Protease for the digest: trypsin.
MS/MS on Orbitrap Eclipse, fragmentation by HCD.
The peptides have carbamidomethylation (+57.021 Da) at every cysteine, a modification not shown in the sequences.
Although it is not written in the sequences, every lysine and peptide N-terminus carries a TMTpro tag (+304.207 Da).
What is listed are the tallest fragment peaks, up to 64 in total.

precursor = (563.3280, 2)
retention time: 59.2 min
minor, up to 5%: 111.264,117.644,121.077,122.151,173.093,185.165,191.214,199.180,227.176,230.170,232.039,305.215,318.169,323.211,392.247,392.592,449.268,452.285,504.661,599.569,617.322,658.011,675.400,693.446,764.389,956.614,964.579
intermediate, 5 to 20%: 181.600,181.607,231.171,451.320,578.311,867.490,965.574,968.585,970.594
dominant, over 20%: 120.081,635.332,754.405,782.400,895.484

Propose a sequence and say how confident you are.
SGEGFLLV
Confidence: confident

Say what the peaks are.
* 120.081 = Imm-F
* 199.180 = internal LL-CO
* 227.176 = internal LL
* 231.171 = y2
* 305.215 = cleaved tag
* 392.247 = b1
* 449.268 = b2
* 578.311 = b3
* 617.322 = b4-H2O
* 635.332 = b4
* 754.405 = a5
* 764.389 = b5-H2O
* 782.400 = b5
* 867.490 = a6
* 895.484 = b6

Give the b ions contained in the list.
b1, b2, b3, b4, b5 and b6.

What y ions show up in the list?
y2.